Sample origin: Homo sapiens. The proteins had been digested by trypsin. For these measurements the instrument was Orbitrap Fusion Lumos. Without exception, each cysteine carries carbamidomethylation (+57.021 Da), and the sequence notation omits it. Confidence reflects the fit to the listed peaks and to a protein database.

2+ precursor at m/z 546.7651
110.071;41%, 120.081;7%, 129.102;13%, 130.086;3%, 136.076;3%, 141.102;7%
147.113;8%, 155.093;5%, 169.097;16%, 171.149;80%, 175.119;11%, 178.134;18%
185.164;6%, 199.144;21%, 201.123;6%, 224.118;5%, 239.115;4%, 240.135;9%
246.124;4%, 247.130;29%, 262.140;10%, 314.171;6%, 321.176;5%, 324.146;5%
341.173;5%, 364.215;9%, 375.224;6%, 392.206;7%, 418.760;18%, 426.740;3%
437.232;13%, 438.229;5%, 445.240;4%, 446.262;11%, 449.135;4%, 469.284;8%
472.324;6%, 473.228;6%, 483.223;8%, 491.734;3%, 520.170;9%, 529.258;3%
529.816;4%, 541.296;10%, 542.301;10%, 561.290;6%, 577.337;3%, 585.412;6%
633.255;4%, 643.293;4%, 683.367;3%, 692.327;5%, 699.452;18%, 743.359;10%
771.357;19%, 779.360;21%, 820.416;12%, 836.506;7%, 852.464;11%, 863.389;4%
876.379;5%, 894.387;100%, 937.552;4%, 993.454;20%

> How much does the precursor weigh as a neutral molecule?
The calculation (m/z − 1.00728) × 2 returns 1091.516 Da.

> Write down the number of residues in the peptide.
Length: 10 residues.

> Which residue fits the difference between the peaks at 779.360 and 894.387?
Taking the difference yields 115.027, in agreement with aspartate (D), residue mass 115.027.

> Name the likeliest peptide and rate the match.
VVDSMDALDK [confident]

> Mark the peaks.
y1: 147.113
y2: 262.140
y3: 375.224
y4: 446.262
y5: 561.290
y6: 692.327
y7: 779.360
y8: 894.387
y9: 993.454
b2: 199.144
b3: 314.171
y1-H2O: 129.102
y1-NH3: 130.086
y8-H2O: 876.379
a2: 171.149
internal DSMD: 449.135
Likely also present: GVTHNIALLR, 2+, precursor 547.33. Ions: y1 175.119, y4 472.324, y5 585.412, y6 699.452, y7 836.506, y8 937.552